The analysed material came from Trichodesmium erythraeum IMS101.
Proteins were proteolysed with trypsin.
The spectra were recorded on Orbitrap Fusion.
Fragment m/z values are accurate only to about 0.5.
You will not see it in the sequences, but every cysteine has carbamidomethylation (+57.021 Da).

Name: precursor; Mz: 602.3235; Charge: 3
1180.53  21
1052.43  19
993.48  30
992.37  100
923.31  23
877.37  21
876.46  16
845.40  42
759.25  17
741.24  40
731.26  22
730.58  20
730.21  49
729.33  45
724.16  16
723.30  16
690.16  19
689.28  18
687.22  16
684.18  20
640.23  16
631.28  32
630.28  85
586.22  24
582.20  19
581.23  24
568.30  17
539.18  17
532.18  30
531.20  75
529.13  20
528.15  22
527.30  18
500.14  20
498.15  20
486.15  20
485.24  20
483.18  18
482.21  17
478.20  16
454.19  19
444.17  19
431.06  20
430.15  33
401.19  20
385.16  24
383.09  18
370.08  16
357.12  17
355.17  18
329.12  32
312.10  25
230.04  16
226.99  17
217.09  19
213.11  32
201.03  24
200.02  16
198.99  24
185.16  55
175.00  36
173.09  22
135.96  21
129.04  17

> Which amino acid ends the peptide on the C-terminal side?
That is arginine (R).

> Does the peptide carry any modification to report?
No modifications to list.

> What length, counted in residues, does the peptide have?
It contains 17 residues.

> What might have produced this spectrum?
QSNGLVTTQFVVTTPGR
How sure: almost certain, 99%
Alternatives: none

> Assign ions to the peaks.
175.00: y1, 198.99: b2-NH3, 312.10: b3-H2O or y3-NH3, 329.12: y3, 370.08: b4-NH3, 401.19: b8²⁺, 430.15: y4, 482.21: b5-H2O, 483.18: b5-NH3, 500.14: b5, 531.20: y5, 532.18: y5 13C, 539.18: b10²⁺, 581.23: b6-H2O, 630.28: y6, 631.28: y6 13C, 729.33: y7, 876.46: y8